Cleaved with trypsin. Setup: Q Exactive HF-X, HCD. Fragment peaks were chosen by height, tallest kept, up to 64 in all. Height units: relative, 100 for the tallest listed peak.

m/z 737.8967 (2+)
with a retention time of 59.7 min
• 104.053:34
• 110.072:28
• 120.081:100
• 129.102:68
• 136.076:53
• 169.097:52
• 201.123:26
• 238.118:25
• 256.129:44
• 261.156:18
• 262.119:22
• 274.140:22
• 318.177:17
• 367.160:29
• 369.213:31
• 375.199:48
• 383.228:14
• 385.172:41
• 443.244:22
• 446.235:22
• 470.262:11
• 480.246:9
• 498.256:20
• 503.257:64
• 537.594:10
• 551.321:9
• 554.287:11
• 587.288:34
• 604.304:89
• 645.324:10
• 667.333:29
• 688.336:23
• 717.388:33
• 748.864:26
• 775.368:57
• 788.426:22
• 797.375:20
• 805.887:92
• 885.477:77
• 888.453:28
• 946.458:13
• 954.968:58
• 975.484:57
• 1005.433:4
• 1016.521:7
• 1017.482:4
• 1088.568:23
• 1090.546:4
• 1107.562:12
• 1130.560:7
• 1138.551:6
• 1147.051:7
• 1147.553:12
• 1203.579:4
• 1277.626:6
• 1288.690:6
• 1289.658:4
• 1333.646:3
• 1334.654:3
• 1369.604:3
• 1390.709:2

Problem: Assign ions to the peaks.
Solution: y(5) (587.288), y(6) +T (688.336), y(7) +S (775.368), y(8) +L (888.453), y(9) +S (975.484), y(10) +L (1088.568), y(12) +SL (1288.690), b(3) +SVS (274.140), b(2)-H2O (169.097), b(3)-H2O (256.129), b(4)-H2O (369.213)

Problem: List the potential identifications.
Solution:
  SVSLLSLSTPNSNR - 99%
Probable co-eluting peptide: KLNTHNRNEPEYNIGQPGTEIFNMPAITGAGGGGK (5+), giving y(3) (261.156), y(4) (318.177), y(5) (375.199), y(6) (446.235), y(7) (503.257), y(8) (604.304), y(9) (717.388), y(10) (788.426), y(11) (885.477), y(12) (1016.521), b(9) (1107.562), y(13) (1130.560), y(14) (1277.626), y(15) (1390.709)